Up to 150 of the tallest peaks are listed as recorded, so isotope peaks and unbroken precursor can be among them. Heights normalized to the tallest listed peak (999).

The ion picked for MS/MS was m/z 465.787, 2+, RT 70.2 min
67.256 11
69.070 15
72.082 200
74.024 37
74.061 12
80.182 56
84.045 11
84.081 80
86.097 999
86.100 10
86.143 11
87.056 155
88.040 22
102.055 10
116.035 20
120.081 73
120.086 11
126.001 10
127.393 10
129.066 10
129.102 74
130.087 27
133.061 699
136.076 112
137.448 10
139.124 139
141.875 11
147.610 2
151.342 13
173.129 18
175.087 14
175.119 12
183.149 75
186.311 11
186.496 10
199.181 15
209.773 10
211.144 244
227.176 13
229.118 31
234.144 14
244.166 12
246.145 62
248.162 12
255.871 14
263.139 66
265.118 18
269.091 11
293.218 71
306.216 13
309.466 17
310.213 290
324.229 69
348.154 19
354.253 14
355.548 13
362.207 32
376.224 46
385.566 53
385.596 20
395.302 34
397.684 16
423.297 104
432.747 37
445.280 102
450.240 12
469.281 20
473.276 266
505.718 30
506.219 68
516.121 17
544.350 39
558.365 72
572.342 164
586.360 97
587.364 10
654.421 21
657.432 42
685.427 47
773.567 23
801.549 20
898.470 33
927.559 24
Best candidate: IPLVYVLN
Chance of being right: 0.98
Next best: none found
Modifications: none; Share of listed intensity explained: 72%; Bond coverage: 6 of 7; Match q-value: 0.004; Stretches of unproven order: I1-P2
Ion assignments: 86.097 -> immonium L/I, 133.061 -> y1, 310.213 -> int PLV, 473.276 -> int PLVY, 211.144 -> b2, 72.082 -> immonium V, 572.342 -> int PLVYV, 87.056 -> immonium N, 136.076 -> immonium Y, 423.297 -> b4, 586.360 -> b5, 183.149 -> a2, 558.365 -> a5, 324.229 -> b3, 263.139 -> int VY, 246.145 -> y2, 685.427 -> b6, 376.224 -> int LVY, 657.432 -> a6, 395.302 -> a4, 362.207 -> int VYV, 229.118 -> y2-NH3, 116.035 -> y1-NH3, 306.216 -> b3-H2O, 587.364 -> b5 13C

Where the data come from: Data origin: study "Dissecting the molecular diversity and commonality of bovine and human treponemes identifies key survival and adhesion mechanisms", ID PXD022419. Recorded for this sample: organism: Treponema phagedenis; material: cell pellet. The digesting enzyme was trypsin. Instrument | Q Exactive.